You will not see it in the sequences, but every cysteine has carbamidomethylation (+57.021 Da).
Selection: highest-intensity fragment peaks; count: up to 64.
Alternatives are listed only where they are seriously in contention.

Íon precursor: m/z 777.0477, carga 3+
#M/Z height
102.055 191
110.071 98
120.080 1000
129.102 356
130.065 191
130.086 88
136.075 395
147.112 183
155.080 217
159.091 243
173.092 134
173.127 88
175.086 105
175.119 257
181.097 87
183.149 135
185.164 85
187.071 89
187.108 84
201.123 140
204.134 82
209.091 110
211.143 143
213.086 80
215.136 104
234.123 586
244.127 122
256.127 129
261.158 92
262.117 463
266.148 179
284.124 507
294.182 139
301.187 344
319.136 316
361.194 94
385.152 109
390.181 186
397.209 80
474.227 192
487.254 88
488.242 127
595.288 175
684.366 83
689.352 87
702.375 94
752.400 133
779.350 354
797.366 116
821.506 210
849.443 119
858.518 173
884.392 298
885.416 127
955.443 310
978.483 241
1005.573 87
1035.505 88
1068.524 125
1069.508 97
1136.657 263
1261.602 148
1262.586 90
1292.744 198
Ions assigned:
mz,ion
175.119,y1
361.194,y2
595.288,y4
797.366,y5
884.392,y6
955.443,y7
1068.524,y8
702.375,b7
849.443,b8
978.483,b9
1261.602,b12
779.350,y5-H2O
390.181,y5-H2O++
209.091,b2-H2O
474.227,b5-H2O
684.366,b7-H2O
102.055,a1
266.148,int(PPA)
284.124,int(EPG)
487.254,int(PLFE)
120.080,Imm-F
159.091,Imm-W
Putative peptide: EPPPAPLFEPGELASW(+15.99)SFWR
Confidence: fairly high, 90%
Modifications: oxidation on W16
Elemental formula: C112H153N25O30
Share of listed intensity explained: 42%
Backbone bonds with an ion: 10 of 19
Neutral mass: 2328.121 Da

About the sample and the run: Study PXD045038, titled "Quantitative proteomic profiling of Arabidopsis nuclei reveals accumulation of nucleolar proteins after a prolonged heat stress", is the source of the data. Organism of origin: Arabidopsis thaliana. Recorded for this sample: strain: Col-0; material: seedling nuclei; time: 15-day-old seedlings; medium: MS medium with 1% sucrose; extract: nuclear protein extract. Protein digestion was performed with trypsin. Run on Q Exactive Plus.